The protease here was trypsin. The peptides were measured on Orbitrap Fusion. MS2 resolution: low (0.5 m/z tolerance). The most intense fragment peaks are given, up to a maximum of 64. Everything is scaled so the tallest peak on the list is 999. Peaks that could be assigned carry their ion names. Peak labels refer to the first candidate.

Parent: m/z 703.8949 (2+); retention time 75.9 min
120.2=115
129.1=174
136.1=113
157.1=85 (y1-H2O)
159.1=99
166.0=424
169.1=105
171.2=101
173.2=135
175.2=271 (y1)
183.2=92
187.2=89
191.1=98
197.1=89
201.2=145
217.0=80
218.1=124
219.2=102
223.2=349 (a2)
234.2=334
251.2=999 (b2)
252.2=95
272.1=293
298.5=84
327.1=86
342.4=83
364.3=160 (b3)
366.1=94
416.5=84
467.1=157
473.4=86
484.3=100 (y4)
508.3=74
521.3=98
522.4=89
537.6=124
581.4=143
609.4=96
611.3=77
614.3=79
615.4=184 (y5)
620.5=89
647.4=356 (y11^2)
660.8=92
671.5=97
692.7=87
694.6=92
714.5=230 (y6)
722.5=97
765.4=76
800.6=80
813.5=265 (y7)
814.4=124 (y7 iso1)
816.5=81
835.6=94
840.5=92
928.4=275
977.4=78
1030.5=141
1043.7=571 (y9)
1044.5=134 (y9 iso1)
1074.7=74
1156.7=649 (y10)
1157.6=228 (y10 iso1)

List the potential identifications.
IHLDDVVMPVLR
Posterior probability: 99%